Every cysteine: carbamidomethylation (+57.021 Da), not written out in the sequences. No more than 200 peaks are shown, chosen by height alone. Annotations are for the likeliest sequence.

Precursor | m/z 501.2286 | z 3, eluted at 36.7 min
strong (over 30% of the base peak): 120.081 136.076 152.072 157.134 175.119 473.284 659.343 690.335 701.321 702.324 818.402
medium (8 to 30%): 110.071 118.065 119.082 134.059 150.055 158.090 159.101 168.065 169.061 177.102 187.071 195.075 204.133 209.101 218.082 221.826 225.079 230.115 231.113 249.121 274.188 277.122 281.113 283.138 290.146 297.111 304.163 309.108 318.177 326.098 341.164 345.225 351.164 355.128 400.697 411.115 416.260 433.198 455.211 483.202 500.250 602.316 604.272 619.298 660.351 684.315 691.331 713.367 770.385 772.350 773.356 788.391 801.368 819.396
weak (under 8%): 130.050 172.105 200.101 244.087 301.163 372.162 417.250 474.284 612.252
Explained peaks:
- 175.119: y1 +R
- 290.146: y2 +D
- 604.272: y5 +GQE
- 701.321: y6 +P
- 351.164: y6^2
- 772.350: y7 +A
- 455.211: y8^2 +H
- 230.115: b2 +TQ
- 158.090: y1-NH3
- 283.138: int. PGQ
- 110.071: imm(H)
- 120.081: imm(F)
- 702.324: y6+i
- 773.356: y7+i
Suggested sequence: TQEFSHAPGQEDR
P(correct): 99%
Elemental formula: C62H92N20O24
Mass error: +3.1 ppm
Taxon: Streptococcus pneumoniae
Stretches of unproven order: T1-Q2, E3-S5, G9-E11

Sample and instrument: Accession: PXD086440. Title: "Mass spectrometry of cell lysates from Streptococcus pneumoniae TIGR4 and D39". The study covers Streptococcus pneumoniae TIGR4 and Streptococcus pneumoniae D39. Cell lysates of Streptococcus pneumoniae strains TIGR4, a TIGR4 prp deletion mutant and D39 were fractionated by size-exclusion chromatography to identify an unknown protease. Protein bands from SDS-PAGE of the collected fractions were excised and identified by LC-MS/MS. Sample details: strain: D39; genotype: wild type; material: cell lysate; extract: size-exclusion fractions 4-5, >10 kDa, SDS-PAGE band. Protease: trypsin. Instrument = Q Exactive HF.